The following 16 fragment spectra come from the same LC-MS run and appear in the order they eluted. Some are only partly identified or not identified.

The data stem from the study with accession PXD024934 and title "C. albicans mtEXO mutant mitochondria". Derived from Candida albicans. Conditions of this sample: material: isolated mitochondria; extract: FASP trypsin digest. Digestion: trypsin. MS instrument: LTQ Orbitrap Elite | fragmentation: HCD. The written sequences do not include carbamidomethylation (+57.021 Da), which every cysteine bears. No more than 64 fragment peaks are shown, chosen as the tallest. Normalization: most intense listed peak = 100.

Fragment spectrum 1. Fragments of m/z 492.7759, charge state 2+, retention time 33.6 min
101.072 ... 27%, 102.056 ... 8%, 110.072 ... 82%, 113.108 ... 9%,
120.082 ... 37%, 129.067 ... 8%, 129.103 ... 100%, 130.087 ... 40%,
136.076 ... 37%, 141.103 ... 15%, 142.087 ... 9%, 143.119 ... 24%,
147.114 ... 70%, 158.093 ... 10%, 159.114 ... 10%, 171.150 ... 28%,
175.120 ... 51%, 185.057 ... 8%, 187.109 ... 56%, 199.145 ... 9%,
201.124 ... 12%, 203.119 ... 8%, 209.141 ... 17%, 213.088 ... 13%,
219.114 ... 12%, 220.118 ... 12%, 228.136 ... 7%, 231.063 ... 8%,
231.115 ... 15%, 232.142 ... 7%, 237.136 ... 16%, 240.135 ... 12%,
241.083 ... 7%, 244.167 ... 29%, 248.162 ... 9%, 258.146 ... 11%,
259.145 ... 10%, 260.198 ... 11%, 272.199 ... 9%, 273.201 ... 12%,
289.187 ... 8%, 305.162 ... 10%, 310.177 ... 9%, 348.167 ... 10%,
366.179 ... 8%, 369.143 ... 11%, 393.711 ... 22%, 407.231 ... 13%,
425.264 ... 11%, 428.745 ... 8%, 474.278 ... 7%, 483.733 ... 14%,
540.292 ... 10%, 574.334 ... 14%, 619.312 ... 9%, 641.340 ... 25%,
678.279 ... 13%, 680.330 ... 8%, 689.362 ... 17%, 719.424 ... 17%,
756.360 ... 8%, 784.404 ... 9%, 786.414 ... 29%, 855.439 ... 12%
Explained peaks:
175.120 → y1 +R
574.334 → y5
689.362 → y6 +D
786.414 → y7 +P
393.711 → y7 2+
199.145 → b2 +VV
158.093 → y1-NH3
680.330 → b7-NH3
171.150 → a2
101.072 → imm. Q
Best hit: VVPDQSAIR (prob. 0.50)
Measured neutral mass: 983.537 Da

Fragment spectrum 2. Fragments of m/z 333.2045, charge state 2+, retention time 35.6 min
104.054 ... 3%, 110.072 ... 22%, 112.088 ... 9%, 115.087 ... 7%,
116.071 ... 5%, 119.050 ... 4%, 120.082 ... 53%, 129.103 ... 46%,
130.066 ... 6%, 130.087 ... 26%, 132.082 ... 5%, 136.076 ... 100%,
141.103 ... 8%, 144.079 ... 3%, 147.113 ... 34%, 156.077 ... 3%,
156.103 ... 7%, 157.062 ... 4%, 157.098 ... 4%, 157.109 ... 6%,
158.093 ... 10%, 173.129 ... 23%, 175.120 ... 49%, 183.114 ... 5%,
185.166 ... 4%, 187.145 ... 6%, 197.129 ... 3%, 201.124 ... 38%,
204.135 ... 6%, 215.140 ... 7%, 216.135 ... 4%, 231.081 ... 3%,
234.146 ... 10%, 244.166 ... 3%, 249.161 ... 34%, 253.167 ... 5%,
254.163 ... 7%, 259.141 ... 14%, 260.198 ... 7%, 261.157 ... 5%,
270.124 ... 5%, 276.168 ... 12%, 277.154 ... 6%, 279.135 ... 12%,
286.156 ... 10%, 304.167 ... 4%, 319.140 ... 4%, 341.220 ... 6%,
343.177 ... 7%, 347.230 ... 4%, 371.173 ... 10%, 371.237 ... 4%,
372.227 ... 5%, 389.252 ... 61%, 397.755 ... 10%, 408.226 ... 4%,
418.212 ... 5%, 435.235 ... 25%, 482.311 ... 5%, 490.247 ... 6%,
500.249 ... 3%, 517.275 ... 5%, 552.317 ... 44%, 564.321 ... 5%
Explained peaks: -
Best hit: no reliable match
Measured neutral mass: 664.394 Da

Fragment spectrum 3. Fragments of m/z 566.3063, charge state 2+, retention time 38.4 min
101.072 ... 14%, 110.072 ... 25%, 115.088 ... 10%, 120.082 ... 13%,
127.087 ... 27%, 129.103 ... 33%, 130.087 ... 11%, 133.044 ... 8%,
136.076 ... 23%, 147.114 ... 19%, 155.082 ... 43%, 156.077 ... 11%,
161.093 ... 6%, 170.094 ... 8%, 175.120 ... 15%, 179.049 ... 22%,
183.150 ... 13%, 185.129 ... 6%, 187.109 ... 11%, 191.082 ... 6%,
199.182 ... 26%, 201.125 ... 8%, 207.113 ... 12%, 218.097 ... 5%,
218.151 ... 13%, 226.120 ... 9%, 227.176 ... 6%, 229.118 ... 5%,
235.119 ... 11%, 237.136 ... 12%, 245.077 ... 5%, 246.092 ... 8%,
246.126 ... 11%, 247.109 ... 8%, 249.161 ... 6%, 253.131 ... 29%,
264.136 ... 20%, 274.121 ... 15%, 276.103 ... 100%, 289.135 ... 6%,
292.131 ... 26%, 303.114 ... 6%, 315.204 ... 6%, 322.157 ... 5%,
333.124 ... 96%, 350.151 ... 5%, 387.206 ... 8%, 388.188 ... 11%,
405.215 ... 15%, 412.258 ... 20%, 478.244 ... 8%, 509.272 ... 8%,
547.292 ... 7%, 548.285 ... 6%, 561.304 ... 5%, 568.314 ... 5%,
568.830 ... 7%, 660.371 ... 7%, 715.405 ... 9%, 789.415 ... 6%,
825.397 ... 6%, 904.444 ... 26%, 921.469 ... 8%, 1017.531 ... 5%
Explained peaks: -
Best hit: no peptide assigned
Measured neutral mass: 1130.598 Da

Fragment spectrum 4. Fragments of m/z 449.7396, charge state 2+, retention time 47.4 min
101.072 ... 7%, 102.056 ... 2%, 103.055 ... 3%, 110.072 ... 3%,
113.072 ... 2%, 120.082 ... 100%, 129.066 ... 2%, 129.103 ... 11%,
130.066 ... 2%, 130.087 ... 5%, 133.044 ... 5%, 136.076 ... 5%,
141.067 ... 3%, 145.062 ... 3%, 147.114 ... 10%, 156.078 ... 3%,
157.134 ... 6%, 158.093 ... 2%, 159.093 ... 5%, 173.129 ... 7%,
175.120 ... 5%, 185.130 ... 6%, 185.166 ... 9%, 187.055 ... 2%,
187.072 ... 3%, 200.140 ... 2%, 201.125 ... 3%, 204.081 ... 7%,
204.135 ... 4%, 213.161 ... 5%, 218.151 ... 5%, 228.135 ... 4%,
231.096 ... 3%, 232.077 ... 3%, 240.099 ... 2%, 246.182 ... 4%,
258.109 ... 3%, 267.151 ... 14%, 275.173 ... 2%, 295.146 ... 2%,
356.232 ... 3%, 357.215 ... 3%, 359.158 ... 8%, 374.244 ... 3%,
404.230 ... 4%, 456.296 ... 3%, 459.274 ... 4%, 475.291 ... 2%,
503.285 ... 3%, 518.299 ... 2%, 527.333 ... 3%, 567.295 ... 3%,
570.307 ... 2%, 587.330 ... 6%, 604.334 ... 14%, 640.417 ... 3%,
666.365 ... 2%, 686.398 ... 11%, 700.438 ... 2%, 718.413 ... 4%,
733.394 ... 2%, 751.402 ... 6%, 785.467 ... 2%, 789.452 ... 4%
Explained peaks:
147.114 → y1 +K
246.182 → y2 +V
374.244 → y3 +Q
503.285 → y4 +E
604.334 → y5 +T
751.402 → y6 +F
295.146 → b2 +FF
129.103 → y1-H2O
130.087 → y1-NH3
356.232 → y3-H2O
357.215 → y3-NH3
733.394 → y6-H2O
267.151 → a2
200.140 → int. QV-CO
228.135 → int. QV
240.099 → int. EQ-H2O
258.109 → int. EQ
359.158 → int. TEQ
101.072 → imm. Q
102.056 → imm. E
120.082 → imm. F
Best hit: FFTEQVK (prob. 0.98)
Formula: C43H63N9O12 | Measured neutral mass: 897.465 Da | Stretches of unproven order: none

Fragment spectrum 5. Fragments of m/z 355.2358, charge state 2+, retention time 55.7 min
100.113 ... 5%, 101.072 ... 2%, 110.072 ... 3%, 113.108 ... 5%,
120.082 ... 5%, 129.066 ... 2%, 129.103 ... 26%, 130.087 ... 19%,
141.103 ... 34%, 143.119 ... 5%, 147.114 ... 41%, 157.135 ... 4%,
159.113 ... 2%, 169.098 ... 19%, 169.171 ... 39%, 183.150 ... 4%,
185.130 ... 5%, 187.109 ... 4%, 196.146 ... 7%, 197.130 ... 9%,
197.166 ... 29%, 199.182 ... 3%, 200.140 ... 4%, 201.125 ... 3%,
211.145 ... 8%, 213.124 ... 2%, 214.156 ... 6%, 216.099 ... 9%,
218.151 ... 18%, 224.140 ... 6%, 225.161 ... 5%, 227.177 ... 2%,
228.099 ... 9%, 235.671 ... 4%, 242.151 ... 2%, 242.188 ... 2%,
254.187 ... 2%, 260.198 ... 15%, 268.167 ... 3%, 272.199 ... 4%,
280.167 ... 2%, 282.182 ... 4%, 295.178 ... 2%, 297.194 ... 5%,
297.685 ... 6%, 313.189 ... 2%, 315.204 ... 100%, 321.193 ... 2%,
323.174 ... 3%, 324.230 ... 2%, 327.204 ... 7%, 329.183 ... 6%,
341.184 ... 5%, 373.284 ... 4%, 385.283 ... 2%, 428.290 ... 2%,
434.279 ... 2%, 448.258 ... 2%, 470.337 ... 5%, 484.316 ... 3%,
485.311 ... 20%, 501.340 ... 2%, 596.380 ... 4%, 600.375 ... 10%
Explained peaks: -
Best hit: no peptide assigned
Measured neutral mass: 708.457 Da

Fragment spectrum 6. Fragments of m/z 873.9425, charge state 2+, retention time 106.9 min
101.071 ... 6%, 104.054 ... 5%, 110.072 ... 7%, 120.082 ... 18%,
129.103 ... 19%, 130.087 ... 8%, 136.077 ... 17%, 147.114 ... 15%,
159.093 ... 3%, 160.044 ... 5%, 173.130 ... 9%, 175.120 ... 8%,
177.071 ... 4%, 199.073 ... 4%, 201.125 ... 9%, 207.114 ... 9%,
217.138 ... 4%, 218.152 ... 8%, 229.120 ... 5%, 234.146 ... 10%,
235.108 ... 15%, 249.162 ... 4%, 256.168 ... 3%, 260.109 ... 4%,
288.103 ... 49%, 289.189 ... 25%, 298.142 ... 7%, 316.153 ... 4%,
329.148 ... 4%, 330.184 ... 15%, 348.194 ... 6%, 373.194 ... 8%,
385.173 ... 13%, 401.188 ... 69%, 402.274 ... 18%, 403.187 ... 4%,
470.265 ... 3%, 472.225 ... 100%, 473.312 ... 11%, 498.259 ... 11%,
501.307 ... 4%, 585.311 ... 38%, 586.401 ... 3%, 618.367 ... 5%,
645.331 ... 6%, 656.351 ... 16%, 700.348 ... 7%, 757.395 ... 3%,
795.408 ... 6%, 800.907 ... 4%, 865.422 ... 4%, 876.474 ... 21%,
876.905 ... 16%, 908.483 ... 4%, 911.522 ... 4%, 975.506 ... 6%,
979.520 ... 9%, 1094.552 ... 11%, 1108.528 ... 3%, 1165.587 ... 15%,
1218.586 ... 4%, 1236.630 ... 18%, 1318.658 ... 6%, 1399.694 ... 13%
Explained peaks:
147.114 → y1 +K
218.152 → y2 +A
975.506 → y8
1318.658 → y11 +DEV
316.153 → b3 +ESV
129.103 → y1-H2O
130.087 → y1-NH3
201.125 → y2-NH3
757.395 → y13-NH3 2+
800.907 → y14-NH3 2+
199.073 → b2-H2O
298.142 → b3-H2O
865.422 → precursor-NH3 2+
Best hit: ESVIDEVLEEEKEAK (prob. 0.75)
Measured neutral mass: 1745.870 Da

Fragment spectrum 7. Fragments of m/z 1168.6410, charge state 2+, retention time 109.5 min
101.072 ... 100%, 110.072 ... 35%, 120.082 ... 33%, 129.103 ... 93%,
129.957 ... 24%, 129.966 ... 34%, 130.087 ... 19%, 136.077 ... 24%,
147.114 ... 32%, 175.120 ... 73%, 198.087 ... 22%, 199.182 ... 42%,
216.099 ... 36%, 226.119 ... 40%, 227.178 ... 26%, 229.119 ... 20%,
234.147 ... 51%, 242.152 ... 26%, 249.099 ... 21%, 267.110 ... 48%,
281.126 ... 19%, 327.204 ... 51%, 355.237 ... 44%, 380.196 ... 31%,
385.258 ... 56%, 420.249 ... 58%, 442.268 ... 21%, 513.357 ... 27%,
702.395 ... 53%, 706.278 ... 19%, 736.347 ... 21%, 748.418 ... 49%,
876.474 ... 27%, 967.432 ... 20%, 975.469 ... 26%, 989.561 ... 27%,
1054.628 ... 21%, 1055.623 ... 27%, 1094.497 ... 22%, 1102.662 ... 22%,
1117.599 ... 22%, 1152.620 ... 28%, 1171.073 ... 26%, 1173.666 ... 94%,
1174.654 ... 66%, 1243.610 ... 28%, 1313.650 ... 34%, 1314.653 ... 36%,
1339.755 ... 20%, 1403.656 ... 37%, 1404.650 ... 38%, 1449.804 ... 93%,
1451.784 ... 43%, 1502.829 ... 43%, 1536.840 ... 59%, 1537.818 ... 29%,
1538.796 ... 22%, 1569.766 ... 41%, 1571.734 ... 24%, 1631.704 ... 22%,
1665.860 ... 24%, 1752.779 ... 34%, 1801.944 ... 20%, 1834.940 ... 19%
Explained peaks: -
Best hit: unknown
Measured neutral mass: 2335.267 Da

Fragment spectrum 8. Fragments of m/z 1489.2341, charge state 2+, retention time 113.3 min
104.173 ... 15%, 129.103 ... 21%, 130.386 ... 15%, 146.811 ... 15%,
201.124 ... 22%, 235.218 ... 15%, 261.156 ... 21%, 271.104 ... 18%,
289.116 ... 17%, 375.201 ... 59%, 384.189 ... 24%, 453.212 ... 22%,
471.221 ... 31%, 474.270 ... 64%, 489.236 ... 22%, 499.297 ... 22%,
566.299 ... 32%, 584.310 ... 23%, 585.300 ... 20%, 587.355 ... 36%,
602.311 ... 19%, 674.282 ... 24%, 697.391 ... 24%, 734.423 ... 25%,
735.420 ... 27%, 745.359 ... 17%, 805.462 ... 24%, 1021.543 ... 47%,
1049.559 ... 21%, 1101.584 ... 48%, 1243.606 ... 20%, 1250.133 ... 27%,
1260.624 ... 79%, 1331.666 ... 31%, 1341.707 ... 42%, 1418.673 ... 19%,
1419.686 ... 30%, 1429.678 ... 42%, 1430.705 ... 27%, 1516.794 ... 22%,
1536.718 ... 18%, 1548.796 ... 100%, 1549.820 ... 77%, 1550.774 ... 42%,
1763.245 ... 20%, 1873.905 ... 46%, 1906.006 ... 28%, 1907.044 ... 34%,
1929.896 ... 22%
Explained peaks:
261.156 → y2 +NK
375.201 → y3 +N
474.270 → y4 +V
587.355 → y5 +I
734.423 → y6 +F
805.462 → y7 +A
1260.624 → y11
1331.666 → y12 +A
201.124 → b2 +SI
489.236 → b5 +SNS
602.311 → b6 +I
1929.896 → b19
129.103 → y1-H2O
1243.606 → y11-NH3
384.189 → b4-H2O
471.221 → b5-H2O
584.310 → b6-H2O
697.391 → b7-H2O
271.104 → int. SNS-H2O
289.116 → int. SNS
674.282 → int. PDNEAF
Best hit: SISNSIIAIDNSSTDQAPDNEAFIVNNK (prob. 0.90)
Formula: C125H201N35O49 | Measured neutral mass: 2976.454 Da | Stretches of unproven order: S1-I2, S3-S5, I7-Q16, P18-D19, N20-E21, N27-K28

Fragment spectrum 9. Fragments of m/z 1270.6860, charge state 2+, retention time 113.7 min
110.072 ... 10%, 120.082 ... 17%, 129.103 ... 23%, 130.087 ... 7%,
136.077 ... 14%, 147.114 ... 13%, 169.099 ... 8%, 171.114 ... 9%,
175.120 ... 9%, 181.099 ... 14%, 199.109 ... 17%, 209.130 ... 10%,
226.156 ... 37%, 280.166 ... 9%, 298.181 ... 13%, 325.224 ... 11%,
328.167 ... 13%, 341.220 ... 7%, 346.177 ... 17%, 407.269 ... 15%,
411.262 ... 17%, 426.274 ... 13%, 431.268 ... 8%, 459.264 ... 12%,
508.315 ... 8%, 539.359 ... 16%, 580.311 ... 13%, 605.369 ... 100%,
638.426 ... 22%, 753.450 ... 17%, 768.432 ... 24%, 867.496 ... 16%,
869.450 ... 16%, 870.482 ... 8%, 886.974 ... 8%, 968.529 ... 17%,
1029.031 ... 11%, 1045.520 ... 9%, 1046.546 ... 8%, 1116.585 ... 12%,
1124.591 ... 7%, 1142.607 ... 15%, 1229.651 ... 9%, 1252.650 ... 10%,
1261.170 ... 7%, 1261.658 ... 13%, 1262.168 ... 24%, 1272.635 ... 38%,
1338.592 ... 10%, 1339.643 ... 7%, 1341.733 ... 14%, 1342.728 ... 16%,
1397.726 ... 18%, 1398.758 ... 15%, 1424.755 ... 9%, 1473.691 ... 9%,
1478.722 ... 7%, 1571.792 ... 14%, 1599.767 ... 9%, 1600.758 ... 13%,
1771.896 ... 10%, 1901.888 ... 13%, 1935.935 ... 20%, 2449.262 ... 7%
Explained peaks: -
Best hit: unknown
Measured neutral mass: 2539.357 Da

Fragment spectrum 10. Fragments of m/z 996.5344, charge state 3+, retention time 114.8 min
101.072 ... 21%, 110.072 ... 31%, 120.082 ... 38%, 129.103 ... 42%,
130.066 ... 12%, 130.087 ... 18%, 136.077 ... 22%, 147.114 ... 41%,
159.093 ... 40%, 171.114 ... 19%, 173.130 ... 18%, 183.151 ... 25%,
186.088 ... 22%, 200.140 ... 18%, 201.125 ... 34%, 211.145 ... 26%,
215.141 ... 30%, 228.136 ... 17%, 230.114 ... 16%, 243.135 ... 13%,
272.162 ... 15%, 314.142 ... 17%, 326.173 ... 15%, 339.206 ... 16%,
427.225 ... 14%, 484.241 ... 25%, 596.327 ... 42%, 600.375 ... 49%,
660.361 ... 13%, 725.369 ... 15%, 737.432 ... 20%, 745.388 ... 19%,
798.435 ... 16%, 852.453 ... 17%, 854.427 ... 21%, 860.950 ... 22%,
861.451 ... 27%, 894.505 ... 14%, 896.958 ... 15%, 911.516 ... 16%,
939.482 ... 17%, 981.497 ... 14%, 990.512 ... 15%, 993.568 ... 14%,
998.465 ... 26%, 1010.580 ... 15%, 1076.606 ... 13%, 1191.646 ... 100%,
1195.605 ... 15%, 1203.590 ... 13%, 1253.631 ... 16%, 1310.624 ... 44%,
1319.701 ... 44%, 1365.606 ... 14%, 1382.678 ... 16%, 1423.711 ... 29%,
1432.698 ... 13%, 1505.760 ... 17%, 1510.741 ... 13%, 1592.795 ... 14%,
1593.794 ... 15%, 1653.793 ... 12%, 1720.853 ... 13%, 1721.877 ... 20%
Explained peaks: -
Best hit: no peptide assigned
Measured neutral mass: 2986.581 Da

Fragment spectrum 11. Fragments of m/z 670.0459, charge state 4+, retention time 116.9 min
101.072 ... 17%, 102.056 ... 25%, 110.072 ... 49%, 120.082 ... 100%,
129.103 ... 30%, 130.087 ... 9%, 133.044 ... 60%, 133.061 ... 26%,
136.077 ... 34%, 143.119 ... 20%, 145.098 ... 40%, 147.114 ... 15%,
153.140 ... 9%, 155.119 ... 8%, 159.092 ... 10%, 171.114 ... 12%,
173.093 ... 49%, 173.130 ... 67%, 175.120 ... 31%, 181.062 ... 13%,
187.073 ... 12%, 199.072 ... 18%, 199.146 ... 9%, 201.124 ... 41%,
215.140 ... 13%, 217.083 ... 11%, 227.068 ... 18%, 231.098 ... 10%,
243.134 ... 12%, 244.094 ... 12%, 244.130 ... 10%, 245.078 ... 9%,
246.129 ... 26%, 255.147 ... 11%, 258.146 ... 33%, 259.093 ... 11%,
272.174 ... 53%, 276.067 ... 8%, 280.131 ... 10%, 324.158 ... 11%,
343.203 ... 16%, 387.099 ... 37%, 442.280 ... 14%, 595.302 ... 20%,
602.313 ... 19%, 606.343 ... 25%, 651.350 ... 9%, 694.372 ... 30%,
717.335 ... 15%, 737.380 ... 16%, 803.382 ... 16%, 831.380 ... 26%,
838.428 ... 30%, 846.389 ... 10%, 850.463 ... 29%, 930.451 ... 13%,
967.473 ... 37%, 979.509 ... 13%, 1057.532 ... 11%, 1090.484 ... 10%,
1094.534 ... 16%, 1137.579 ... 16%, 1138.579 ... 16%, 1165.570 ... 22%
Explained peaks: -
Best hit: not identified
Measured neutral mass: 2676.154 Da

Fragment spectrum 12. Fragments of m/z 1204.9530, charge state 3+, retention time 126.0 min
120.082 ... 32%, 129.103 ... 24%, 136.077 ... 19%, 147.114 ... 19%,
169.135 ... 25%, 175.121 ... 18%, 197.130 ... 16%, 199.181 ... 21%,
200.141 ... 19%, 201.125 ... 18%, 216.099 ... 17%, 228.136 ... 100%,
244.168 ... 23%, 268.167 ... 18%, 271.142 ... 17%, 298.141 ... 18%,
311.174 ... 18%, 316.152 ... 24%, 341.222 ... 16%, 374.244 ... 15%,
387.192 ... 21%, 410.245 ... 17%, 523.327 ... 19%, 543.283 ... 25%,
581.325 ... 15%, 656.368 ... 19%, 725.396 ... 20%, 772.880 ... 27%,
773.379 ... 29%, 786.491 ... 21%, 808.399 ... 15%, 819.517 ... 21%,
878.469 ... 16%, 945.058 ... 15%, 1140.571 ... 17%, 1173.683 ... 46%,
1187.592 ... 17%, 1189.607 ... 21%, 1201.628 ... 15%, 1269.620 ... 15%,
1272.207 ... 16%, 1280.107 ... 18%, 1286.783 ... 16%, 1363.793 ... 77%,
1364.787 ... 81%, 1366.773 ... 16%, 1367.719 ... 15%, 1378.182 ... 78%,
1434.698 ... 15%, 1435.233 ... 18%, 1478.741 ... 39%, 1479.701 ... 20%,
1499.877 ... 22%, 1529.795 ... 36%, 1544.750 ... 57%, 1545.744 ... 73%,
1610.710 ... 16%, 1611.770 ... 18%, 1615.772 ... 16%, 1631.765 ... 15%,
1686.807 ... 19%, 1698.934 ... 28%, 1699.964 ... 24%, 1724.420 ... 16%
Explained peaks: -
Best hit: not identified
Measured neutral mass: 3611.837 Da

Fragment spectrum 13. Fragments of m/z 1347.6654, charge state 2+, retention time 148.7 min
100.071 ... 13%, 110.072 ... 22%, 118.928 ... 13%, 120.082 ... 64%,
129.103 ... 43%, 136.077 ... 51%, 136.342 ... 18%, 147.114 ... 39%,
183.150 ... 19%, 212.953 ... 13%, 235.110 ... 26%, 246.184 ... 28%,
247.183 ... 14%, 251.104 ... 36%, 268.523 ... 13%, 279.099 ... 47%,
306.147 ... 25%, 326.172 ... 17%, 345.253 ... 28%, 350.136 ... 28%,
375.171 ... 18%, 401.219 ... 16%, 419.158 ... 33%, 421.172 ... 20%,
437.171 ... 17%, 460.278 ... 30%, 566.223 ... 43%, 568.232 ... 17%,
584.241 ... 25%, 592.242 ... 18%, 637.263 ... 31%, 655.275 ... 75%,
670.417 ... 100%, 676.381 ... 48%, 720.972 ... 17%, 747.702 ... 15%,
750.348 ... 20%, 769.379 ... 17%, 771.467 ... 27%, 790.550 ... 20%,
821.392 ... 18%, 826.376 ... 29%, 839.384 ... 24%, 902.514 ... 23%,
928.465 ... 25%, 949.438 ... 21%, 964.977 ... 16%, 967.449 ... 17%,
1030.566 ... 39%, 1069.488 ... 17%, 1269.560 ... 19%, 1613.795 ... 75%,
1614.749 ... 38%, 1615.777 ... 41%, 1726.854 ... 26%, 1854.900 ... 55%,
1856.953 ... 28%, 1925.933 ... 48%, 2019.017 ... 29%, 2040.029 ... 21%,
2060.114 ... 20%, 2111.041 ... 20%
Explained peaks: -
Best hit: no reliable match
Measured neutral mass: 2693.316 Da

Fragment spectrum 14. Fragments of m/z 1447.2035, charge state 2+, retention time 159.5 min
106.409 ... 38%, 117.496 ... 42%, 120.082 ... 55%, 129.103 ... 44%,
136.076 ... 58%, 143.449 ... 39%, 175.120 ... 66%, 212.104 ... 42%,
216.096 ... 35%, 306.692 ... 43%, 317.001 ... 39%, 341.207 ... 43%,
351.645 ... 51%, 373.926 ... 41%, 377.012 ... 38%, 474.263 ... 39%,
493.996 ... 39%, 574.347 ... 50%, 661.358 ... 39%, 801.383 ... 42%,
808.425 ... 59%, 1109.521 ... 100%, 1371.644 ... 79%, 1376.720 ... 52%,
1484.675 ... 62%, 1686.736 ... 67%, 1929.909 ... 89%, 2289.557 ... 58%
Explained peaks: -
Best hit: unknown
Measured neutral mass: 2892.392 Da

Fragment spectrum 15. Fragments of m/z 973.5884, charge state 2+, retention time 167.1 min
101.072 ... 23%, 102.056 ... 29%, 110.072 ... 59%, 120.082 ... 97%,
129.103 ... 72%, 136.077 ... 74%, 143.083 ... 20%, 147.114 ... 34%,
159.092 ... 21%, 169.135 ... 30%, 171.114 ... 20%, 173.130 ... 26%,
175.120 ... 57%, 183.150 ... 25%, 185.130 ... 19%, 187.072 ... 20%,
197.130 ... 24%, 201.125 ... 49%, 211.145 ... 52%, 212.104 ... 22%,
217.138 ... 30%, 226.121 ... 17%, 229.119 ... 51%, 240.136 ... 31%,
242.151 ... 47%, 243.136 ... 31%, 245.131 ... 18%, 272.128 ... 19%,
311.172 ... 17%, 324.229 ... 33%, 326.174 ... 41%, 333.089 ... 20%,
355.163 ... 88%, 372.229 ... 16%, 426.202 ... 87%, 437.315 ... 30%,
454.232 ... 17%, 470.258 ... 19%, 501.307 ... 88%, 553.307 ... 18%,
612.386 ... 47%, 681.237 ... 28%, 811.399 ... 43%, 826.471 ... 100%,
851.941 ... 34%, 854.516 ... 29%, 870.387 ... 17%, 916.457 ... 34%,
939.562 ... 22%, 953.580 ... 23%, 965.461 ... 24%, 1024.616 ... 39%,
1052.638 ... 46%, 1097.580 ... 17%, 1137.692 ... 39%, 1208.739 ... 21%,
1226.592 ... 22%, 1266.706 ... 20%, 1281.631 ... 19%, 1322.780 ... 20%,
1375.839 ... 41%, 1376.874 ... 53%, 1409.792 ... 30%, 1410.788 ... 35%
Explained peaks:
147.114 → y1 +K
501.307 → y5
826.471 → y8 +PLD
939.562 → y9 +L
1052.638 → y10 +I
1375.839 → y13 +PLI
229.119 → b2 +LD
470.258 → b4 +LQ
129.103 → y1-H2O
553.307 → b5-H2O
201.125 → a2
324.229 → int. PLI
326.174 → int. PLD
437.315 → int. PLII
101.072 → imm. Q
Best hit: LDLQTPLIILPLDPASVK (prob. 0.90)
Formula: C91H156N20O26 | Measured neutral mass: 1945.162 Da | Stretches of unproven order: L1-D2, L3-Q4, P6-I8, P11-D13, P14-V17

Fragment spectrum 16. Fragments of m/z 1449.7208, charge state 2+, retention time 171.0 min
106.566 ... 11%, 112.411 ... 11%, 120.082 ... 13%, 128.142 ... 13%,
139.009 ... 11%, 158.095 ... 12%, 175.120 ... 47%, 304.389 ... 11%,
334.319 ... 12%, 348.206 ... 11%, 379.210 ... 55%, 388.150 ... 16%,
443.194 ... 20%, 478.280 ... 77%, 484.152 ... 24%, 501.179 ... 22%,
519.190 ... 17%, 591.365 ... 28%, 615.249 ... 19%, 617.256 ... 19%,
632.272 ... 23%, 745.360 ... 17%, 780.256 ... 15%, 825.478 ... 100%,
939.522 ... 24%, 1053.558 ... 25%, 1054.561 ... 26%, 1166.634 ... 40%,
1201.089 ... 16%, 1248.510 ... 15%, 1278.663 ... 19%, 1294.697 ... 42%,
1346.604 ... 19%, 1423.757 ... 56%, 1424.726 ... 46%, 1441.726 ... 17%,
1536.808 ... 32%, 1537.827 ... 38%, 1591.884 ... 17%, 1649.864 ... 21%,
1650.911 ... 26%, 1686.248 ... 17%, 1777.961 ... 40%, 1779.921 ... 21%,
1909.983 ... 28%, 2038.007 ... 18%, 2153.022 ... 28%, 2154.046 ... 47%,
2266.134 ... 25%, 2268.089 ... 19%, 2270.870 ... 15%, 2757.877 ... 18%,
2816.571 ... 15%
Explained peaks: -
Best hit: not identified
Measured neutral mass: 2897.427 Da